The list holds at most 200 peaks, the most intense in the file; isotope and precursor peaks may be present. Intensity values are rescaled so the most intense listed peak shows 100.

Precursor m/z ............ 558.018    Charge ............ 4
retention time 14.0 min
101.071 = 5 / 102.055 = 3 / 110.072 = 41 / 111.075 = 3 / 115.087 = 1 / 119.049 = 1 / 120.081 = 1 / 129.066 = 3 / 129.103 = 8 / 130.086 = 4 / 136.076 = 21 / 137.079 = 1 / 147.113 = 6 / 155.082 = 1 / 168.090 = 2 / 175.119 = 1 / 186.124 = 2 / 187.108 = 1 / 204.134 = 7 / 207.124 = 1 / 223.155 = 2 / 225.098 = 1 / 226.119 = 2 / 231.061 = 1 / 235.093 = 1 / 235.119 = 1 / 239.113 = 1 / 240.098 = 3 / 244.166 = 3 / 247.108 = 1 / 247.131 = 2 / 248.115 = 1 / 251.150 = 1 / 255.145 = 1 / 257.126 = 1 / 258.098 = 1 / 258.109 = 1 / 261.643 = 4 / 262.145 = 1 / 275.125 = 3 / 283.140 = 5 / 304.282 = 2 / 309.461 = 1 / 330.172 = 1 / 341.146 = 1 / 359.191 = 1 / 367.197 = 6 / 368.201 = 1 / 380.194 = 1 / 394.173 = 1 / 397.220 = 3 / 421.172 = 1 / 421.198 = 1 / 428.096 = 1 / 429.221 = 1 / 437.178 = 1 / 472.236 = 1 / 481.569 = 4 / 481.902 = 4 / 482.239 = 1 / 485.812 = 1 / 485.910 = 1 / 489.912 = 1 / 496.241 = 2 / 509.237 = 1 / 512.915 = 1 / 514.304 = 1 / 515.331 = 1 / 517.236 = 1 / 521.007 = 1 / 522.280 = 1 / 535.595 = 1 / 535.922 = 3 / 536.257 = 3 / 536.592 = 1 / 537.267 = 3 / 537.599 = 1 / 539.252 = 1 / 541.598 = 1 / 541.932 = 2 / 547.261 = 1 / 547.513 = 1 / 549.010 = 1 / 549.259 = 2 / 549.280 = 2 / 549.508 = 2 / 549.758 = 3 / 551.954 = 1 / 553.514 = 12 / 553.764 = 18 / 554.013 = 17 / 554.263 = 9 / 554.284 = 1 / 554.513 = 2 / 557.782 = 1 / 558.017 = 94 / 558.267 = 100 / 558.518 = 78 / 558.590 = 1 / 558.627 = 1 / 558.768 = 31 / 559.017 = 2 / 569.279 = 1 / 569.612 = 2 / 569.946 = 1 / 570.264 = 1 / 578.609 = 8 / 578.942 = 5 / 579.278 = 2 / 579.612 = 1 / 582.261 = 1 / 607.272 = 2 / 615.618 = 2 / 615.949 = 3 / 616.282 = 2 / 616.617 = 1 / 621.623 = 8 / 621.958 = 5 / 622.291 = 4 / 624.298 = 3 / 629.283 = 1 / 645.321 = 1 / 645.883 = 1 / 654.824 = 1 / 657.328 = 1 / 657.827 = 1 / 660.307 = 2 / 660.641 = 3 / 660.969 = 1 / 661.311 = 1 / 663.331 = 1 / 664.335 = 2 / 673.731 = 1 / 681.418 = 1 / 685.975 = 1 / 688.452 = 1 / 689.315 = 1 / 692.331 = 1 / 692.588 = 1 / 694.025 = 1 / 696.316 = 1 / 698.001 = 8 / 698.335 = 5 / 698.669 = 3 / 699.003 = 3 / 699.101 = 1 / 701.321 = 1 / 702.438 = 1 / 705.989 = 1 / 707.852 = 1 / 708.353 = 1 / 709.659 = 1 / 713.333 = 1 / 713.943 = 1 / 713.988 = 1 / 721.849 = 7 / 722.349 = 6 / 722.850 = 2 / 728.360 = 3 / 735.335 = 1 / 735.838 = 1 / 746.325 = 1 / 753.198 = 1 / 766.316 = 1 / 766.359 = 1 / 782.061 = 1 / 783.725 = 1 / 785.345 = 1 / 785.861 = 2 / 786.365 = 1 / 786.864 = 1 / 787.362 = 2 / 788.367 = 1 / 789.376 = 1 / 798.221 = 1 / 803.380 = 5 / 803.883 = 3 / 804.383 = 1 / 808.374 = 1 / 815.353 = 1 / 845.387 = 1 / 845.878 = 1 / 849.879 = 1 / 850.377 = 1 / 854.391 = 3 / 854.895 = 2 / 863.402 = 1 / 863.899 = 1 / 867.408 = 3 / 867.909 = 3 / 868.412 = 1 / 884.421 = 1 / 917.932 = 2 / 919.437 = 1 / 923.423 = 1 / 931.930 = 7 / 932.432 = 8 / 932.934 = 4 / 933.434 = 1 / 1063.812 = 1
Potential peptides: {"HIRDHTGREPNEYQEYGK": 0.99}
Chemical formula: C95H141N31O32
Calculated mass: 2228.0359 Da
Backbone bonds with an ion: 12 of 17
From protein: Zinc finger protein 627 (ZNF627, Q7L945)
Species: Homo sapiens
Measured neutral mass: 2228.043 Da
Stretches of unproven order: R3-D4, G7-N11
Annotated peaks: immonium Q = 101.071, immonium E = 102.055, immonium H = 110.072, immonium H 13C = 111.075, y1-H2O = 129.103, y1-NH3 = 130.086, immonium Y = 136.076, immonium Y 13C = 137.079, y1 = 147.113, y2-H2O = 186.124, y2-NH3 = 187.108, y2 = 204.134, a2 = 223.155, internal-HT = 239.113, internal-QE-H2O = 240.098, b2 = 251.150, internal-QE = 258.109, b4++ = 261.643, b4++ 13C = 262.145, b5++ = 330.172, internal-EPN = 341.146, y3 = 367.197, y3 13C = 368.201, internal-EYQ = 421.172, b12+++ = 481.569, b12+++ 13C = 481.902, b12+++ 13C2 = 482.239, y4 = 496.241, b4 = 522.280, b13+++ = 535.922, b13+++ 13C = 536.257, b13+++ 13C2 = 536.592, p-H2O++++ = 553.514, p-NH3++++ = 553.764, p-NH3++++ 13C = 554.013, p-NH3++++ 13C2 = 554.263, p-NH3++++ 13C3 = 554.513, p++++ = 558.017, p++++ 13C = 558.267, p++++ 13C2 = 558.518, p++++ 13C3 = 558.768, b14+++ = 578.609, b14+++ 13C = 578.942, b14+++ 13C2 = 579.278, b14+++ 13C3 = 579.612, y5-NH3 = 607.272, b15+++ = 621.623, b15+++ 13C = 621.958, b15+++ 13C2 = 622.291, y5 = 624.298, b11++ = 657.328, b11++ 13C = 657.827, y16+++ = 660.307, y16+++ 13C = 660.641, y16+++ 13C2 = 660.969, y17+++ = 698.001, y17+++ 13C = 698.335, y17+++ 13C2 = 698.669, y17+++ 13C3 = 699.003, b12-NH3++ = 713.333, b12++ = 721.849, b12++ 13C = 722.349, b12++ 13C2 = 722.850, y12++ = 735.335, y12++ 13C = 735.838, y13++ = 785.861, y13++ 13C = 786.365, y13++ 13C2 = 786.864, y6 = 787.362, y6 13C = 788.367, b13++ = 803.380, b13++ 13C = 803.883, b13++ 13C2 = 804.383, y14-H2O++ = 845.387, y14-NH3++ = 845.878, y14++ = 854.391, y14++ 13C = 854.895, b14++ = 867.408, b14++ 13C = 867.909, b14++ 13C2 = 868.412, b15-NH3++ = 923.423, b15++ = 931.930, b15++ 13C = 932.432, b15++ 13C2 = 932.934, b15++ 13C3 = 933.434

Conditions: Material from Homo sapiens was analysed. The proteins had been digested by trypsin. These are HCD spectra.